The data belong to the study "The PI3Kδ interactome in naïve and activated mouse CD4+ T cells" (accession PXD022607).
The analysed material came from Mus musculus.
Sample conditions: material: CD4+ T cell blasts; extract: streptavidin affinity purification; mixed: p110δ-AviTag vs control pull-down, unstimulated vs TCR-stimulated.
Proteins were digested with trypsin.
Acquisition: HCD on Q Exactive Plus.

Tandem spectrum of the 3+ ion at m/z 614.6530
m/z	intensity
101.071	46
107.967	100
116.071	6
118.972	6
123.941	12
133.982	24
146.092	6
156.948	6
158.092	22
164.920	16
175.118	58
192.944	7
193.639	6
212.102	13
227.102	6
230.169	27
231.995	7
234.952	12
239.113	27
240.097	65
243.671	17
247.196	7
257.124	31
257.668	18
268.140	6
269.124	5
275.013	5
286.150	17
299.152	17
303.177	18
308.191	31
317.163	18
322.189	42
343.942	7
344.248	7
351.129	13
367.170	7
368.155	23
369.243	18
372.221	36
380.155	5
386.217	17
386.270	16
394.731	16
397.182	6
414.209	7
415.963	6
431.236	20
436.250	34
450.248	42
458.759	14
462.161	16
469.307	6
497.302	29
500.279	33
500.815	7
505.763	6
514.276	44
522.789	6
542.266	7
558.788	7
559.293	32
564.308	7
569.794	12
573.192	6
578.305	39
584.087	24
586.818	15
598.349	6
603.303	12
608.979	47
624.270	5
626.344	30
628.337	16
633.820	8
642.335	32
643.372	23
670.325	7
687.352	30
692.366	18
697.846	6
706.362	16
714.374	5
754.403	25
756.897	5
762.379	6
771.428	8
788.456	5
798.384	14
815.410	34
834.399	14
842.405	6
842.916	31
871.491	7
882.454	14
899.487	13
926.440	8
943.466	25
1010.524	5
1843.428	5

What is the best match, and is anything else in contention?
{"[+229.1629]-RQEQQQQQQQQR": "99%"}

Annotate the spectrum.
101.071 is Imm-Q | 158.092 is y1-NH3 | 175.118 is y1 | 193.639 is b1++ | 230.169 is cleaved tag | 257.124 is int QQ | 257.668 is b2++ | 286.150 is y2-NH3 | 303.177 is y2 | 322.189 is b3++ | 386.217 is b4++ | 386.270 is b1 | 414.209 is y3-NH3 | 431.236 is y3 | 450.248 is b5++ | 497.302 is b2-NH3 | 505.763 is b6-NH3++ | 514.276 is b6++ | 542.266 is y4-NH3 | 559.293 is y4 | 569.794 is b7-NH3++ | 578.305 is b7++ | 608.979 is precursor-NH3+++ | 626.344 is b3-NH3 | 633.820 is b8-NH3++ | 642.335 is b8++ | 643.372 is b3 | 670.325 is y5-NH3 | 687.352 is y5 | 697.846 is b9-NH3++ | 706.362 is b9++ | 754.403 is b4-NH3 | 771.428 is b4 | 798.384 is y6-NH3 | 815.410 is y6 | 871.491 is a5 | 882.454 is b5-NH3 | 899.487 is b5 | 926.440 is y7-NH3 | 943.466 is y7 | 1010.524 is b6-NH3